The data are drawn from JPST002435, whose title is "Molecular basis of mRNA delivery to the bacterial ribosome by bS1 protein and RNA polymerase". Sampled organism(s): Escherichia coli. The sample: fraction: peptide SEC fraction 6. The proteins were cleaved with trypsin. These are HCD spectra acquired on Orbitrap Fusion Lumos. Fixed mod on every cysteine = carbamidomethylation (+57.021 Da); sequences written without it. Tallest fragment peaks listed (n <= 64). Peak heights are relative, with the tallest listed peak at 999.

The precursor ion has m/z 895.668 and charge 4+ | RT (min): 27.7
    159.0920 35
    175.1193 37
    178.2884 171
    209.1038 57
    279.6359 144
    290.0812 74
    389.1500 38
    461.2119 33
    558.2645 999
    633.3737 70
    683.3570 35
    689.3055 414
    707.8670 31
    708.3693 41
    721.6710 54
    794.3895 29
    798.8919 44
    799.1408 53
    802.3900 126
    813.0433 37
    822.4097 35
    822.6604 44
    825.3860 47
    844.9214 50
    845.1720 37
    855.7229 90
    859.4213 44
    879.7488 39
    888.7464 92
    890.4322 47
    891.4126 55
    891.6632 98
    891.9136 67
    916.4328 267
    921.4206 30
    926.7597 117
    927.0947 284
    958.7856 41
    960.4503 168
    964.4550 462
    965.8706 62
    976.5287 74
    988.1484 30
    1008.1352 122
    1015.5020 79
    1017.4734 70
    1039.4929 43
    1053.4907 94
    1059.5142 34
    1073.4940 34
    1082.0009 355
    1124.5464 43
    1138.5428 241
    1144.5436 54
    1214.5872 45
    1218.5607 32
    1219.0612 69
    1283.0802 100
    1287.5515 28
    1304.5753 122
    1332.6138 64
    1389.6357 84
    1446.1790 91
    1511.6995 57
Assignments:
| m/z | ion |
|---|---|
| 175.1193 | y1 +R |
| 461.2119 | y4 +GND |
| 558.2645 | y5 +P |
| 279.6359 | y5++ |
| 689.3055 | y6 +M |
| 802.3900 | y7 +L |
| 916.4328 | y8 +N |
| 1015.5020 | y9 +V |
| 1144.5436 | y10 +E |
| 1304.5753 | y11 +C |
| 209.1038 | b2 +AH |
| 1059.5142 | b9 |
| 707.8670 | b12++ +LLE |
| 859.4213 | b15++ +STD |
| 960.4503 | b17++ +SD |
| 1053.4907 | b18++ +W |
| 1082.0009 | b19++ +G |
| 721.6710 | b19+++ |
| 1138.5428 | b20++ +I |
| 1218.5607 | b21++ +C |
| 1283.0802 | b22++ +E |
| 855.7229 | b22+++ |
| 1332.6138 | b23++ +V |
| 888.7464 | b23+++ |
| 1389.6357 | b24++ +N |
| 926.7597 | b24+++ |
| 1446.1790 | b25++ +L |
| 964.4550 | b25+++ |
| 1511.6995 | b26++ +M |
| 1008.1352 | b26+++ |
| 1287.5515 | y11-NH3 |
| 1073.4940 | b19-NH3++ |
| 891.4126 | precursor-NH3++++ |
| 290.0812 | int. CE |
| 389.1500 | int. CEV |
| 159.0920 | immonium W |
| 708.3693 | b12++ 13C |
| 891.6632 | precursor-NH3++++ 13C |
| 891.9136 | precursor-NH3++++ 13C2 |
| 927.0947 | b24+++ 13C |
| 1219.0612 | b21++ 13C |
Sequences that fit: {"AHQALYTHHLLESTDSDWGICEVNLMPGNDR": "99%"}
Chemical formula: C153H231N45O51S2; Bonds covered: 16 of 30; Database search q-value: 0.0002